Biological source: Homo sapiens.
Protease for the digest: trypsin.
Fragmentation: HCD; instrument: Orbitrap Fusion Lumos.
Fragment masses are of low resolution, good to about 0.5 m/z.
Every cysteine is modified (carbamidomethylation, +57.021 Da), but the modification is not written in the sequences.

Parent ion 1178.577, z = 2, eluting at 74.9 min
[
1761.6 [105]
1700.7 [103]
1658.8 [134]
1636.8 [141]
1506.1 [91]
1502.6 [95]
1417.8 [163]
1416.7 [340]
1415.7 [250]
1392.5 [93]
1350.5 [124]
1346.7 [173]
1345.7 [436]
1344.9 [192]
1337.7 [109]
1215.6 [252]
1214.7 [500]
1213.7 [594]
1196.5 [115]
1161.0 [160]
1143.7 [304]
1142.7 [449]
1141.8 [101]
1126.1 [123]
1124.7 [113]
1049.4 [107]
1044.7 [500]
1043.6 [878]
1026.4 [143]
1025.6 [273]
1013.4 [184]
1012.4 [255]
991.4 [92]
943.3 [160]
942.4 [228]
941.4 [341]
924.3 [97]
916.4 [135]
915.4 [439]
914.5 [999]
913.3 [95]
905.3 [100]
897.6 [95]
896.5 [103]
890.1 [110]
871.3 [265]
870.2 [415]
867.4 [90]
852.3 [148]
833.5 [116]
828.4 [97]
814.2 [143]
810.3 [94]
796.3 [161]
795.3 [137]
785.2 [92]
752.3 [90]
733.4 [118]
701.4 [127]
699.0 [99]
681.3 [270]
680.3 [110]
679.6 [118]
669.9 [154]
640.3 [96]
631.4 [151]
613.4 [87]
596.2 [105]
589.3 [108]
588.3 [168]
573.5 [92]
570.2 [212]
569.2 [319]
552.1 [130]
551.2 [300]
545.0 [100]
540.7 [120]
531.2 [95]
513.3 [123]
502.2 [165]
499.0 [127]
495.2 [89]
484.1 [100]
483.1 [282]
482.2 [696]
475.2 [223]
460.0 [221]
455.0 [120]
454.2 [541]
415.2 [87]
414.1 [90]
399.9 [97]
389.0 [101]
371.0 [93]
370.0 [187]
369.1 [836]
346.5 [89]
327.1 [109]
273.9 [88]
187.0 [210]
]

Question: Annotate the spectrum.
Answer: 475.2 y4; 588.3 y5 +I; 914.5 y8 +PTQ; 1043.6 y9 +E; 1142.7 y10 +V; 1213.7 y11 +A; 1415.7 y13 +AM; 1658.8 y16 +DGA; 369.1 b4; 482.2 b5 +L; 569.2 b6 +S; 870.2 b9 +EDG; 941.4 b10 +A; 1012.4 b11 +A; 896.5 y8-H2O; 1025.6 y9-H2O; 551.2 b6-H2O; 680.3 b7-H2O; 681.3 b7-NH3; 795.3 b8-H2O; 796.3 b8-NH3; 852.3 b9-H2O; 924.3 b10-NH3; 1196.5 b13-H2O; 454.2 a5; 785.2 a8; 913.3 a10; 370.0 b4 M+1; 483.1 b5 M+1; 871.3 b9 M+1; 915.4 y8 M+1; 942.4 b10 M+1; 1013.4 b11 M+1; 1026.4 y9-H2O M+1; 1044.7 y9 M+1; 1143.7 y10 M+1; 1214.7 y11 M+1

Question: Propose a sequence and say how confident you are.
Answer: [Gln->pyro-Glu]-QAEGLSEDGAAMAVEPTQIQLSK (0.99)

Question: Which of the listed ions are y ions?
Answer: y4, y5, y8, y9, y10, y11, y13 and y16.

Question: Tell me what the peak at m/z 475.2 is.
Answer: The peak at m/z 475.2 is assigned to y4, which represents the last 4 residues (QLSK), charge 1+.